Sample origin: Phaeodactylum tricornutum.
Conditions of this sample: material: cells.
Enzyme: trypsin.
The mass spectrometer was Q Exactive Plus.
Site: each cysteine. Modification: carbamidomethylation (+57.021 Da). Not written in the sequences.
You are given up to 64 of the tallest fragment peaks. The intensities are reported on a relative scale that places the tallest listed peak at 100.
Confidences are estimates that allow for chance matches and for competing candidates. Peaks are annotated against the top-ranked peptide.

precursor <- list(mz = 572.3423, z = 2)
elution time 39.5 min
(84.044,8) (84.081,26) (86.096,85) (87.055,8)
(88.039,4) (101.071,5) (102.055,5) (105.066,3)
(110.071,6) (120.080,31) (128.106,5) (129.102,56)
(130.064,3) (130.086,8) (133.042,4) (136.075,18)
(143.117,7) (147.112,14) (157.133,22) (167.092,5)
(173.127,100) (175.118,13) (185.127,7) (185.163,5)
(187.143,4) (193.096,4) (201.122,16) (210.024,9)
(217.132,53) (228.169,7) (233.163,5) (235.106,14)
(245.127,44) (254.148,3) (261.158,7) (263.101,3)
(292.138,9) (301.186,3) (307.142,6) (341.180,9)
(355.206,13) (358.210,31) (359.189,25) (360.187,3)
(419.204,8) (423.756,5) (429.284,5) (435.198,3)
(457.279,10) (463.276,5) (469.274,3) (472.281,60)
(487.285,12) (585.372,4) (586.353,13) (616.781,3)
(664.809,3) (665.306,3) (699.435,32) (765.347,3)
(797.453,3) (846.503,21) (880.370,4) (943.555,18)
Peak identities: 147.112 -> y1, 359.189 -> y3, 487.285 -> y4, 586.353 -> y5, 699.435 -> y6, 846.503 -> y7, 423.756 -> y7 2+, 943.555 -> y8, 472.281 -> y8 2+, 201.122 -> b2, 129.102 -> y1-H2O, 130.086 -> y1-NH3, 341.180 -> y3-H2O, 469.274 -> y4-H2O, 463.276 -> y8-H2O 2+, 173.127 -> a2, 217.132 -> int PF-CO, 228.169 -> int VK, 233.163 -> int FL-CO, 245.127 -> int PF, 261.158 -> int FL, 358.210 -> int IPF, 457.279 -> int PFLV, 585.372 -> int PFLVK, 84.081 -> Imm-K-NH3, 86.096 -> Imm-L/I, 88.039 -> Imm-D, 120.080 -> Imm-F
Peptide: SIPFLVKPDK
Confidence: 99%
Modifications: none | Calculated monoisotopic mass: 1142.6699 Da | Precursor error: +0.1 ppm | Bond coverage: 7 of 9 | Protein: Uncharacterized protein (PTTT1_LOCUS27461, A0A8J9X4T4) | Location: 18-27 | Organism: Phaeodactylum tricornutum | Neutral mass: 1142.670 Da